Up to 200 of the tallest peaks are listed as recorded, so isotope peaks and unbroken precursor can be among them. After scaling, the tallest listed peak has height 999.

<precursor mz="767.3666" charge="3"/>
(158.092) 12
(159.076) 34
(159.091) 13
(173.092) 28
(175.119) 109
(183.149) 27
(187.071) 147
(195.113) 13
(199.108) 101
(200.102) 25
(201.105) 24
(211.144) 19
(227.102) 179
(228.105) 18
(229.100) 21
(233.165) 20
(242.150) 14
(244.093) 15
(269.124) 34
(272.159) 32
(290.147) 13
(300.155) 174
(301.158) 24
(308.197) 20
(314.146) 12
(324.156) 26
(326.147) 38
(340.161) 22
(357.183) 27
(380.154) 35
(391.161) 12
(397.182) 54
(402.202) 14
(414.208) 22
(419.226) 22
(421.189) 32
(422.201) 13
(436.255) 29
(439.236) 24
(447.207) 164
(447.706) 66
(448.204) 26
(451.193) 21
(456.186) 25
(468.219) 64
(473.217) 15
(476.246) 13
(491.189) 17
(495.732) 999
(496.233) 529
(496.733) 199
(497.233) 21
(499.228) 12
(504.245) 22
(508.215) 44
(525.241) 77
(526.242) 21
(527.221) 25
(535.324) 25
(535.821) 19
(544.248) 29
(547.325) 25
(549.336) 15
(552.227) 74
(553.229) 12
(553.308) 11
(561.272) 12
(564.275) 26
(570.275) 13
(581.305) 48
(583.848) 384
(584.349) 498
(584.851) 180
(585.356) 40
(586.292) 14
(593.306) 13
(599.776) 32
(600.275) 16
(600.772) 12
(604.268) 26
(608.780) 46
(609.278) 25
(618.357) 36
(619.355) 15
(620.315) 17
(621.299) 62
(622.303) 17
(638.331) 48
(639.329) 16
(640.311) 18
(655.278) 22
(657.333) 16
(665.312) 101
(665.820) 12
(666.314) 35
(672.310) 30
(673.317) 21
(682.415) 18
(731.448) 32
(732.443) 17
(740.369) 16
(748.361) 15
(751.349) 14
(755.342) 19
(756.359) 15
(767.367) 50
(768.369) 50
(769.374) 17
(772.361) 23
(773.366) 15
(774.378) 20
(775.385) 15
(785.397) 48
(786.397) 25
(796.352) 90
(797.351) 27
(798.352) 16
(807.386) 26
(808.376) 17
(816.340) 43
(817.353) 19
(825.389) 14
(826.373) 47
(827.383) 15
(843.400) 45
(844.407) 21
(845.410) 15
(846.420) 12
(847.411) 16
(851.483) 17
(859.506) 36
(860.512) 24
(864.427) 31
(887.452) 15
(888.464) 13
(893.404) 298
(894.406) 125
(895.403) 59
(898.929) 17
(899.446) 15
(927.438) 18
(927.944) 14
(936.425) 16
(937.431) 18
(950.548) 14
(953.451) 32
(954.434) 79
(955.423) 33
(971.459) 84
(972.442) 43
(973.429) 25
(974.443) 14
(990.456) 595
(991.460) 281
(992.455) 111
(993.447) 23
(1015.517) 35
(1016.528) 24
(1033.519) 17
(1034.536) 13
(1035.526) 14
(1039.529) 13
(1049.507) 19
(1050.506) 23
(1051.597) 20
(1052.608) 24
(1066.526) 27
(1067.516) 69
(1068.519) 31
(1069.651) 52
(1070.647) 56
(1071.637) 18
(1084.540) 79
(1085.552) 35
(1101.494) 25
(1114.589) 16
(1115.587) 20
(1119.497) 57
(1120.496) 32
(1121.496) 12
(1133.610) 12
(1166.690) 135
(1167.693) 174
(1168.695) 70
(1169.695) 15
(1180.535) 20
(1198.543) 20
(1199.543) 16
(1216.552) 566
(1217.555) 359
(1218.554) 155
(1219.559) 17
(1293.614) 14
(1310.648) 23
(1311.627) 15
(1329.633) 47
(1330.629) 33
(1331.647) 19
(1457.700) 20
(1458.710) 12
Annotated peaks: 175.119 y1+; 290.147 y2+; 421.189 y3+; 552.227 y4+; 665.312 y5+; 796.352 y6+; 893.404 y7+; 447.207 y7++; 990.456 y8+; 495.732 y8++; 1119.497 y9+; 1216.552 y10+; 608.780 y10++; 1329.633 y11+; 1457.700 y12+; 898.929 y16++; 927.438 y17++; 748.361 y20+++; 187.071 b2+; 300.155 b3+; 504.245 b5+; 772.361 b8+; 843.400 b9+; 971.459 b10+; 1084.540 b11+; 1310.648 b13+; 158.092 y1-NH3+; 324.156 y5-H2O++; 972.442 y8-H2O+; 973.429 y8-NH3+; 1101.494 y9-H2O+; 1198.543 y10-H2O+; 599.776 y10-H2O++; 1311.627 y11-H2O+; 756.359 y13-NH3++; 640.311 b7-H2O+; 755.342 b8-NH3+; 825.389 b9-H2O+; 826.373 b9-NH3+; 953.451 b10-H2O+; 954.434 b10-NH3+; 1066.526 b11-H2O+; 1067.516 b11-NH3+; 1293.614 b13-NH3+; 159.076 a2+; 272.159 a3+; 767.367 precursor+++; 183.149 internal-LP-CO; 195.113 internal-PP; 199.108 internal-PE-CO; 200.102 internal-AQ; 201.105 internal-PM-CO; 211.144 internal-LP; 227.102 internal-PE; 229.100 internal-PM; 242.150 internal-QL; 269.124 internal-PGN; 314.146 internal-NAQ; 326.147 internal-GPGN; 340.161 internal-PGNA; 439.236 internal-PPML; 468.219 internal-PGNAQ; 570.275 internal-PPMLM; 581.305 internal-PGNAQL; 604.268 internal-PMLMM; 228.105 internal-PE M+1; 301.158 b3+ M+1; 447.706 y7++ M+1; 448.204 y7++ M+2; 496.233 y8++ M+1; 496.733 y8++ M+2; 497.233 y8++ M+3; 553.229 y4+ M+1; 600.275 y10-H2O++ M+1; 600.772 y10-H2O++ M+2; 609.278 y10++ M+1; 666.314 y5+ M+1; 773.366 b8+ M+1; 797.351 y6+ M+1; 798.352 y6+ M+2; 827.383 b9-NH3+ M+1; 844.407 b9+ M+1; 845.410 b9+ M+2; 846.420 b9+ M+3; 894.406 y7+ M+1; 895.403 y7+ M+2; 927.944 y17++ M+1; 991.460 y8+ M+1; 992.455 y8+ M+2; 1068.519 b11-NH3+ M+1; 1085.552 b11+ M+1; 1120.496 y9+ M+1; 1121.496 y9+ M+2; 1199.543 y10-H2O+ M+1; 1217.555 y10+ M+1; 1218.554 y10+ M+2; 1219.559 y10+ M+3; 1330.629 y11+ M+1; 1458.710 y12+ M+1
What it could be: {"GELFGPGNAQLPEPPMLMMDR": 0.99}
Mods: none
Molecular formula: C100H158N26O30S3
Share of listed intensity explained: 68%
Cleavages seen: 18 of 20
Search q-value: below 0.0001
Protein match: 3-hydroxyacyl-[acyl-carrier-protein] dehydratase FabA (Pden_1649, A1B2K2)
Organism: Paracoccus denitrificans
Precursor neutral mass: 2299.078 Da

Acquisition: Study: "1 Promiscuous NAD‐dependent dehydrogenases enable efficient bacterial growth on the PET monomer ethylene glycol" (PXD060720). In terms of species, the sample is from Paracoccus denitrificans SD1. Cell pellets lysed in detergent with heat and sonication, reduced (TCEP), alkylated (iodoacetamide), SP3 cleanup and tryptic digest, C18 desalting; nanoLC C18 reversed-phase, Orbitrap, data-independent acquisition. Experimental condition: material: cells. Digested with trypsin. Mass spectrometer Orbitrap Exploris 480, fragmentation HCD.